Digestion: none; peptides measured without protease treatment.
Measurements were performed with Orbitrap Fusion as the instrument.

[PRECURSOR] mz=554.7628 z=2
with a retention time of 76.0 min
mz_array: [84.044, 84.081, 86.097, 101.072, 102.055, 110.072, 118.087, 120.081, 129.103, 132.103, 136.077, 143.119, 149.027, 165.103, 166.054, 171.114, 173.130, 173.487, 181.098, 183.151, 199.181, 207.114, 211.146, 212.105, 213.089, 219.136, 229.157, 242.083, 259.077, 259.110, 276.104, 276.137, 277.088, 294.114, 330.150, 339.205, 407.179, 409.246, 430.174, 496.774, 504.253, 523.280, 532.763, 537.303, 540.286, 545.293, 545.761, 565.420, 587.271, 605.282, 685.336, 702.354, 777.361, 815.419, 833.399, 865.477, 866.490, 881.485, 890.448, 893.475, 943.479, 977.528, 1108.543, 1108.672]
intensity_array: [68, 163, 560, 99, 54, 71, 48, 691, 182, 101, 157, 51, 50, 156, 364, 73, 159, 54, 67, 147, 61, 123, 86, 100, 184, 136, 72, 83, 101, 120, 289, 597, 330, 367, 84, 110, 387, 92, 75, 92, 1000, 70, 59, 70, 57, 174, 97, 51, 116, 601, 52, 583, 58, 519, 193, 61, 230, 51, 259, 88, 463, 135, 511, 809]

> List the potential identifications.
FQMPTPIQM(ox)
ID confidence: 0.99
Next best: none in contention

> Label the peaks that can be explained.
{"504.25": "y4", "120.08": "F immonium", "605.28": "b5", "276.14": "b2", "702.35": "y6", "86.10": "L/I immonium", "815.42": "b7", "943.48": "b8", "407.18": "b3", "294.11": "y2", "166.05": "y1", "277.09": "y2-NH3", "276.10": "y2-H2O", "833.40": "y7", "183.15": "internal PI-CO", "259.11": "b2-NH3", "587.27": "b5-H2O", "339.21": "internal PIQ", "101.07": "Q immonium", "545.76": "parent-H2O++", "409.25": "internal PTPI", "211.15": "internal PI", "330.15": "internal MPT", "84.04": "Q-NH3 immonium", "102.06": "y1-CH4SO"}

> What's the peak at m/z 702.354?
Peak at m/z 702.354, assigned y6: the last 6 residues (PTPIQM), charge 1+.

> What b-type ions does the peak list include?
b2, b3, b5, b7 and b8.

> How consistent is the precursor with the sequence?
Expected m/z 554.7619; deviation +1.6 ppm.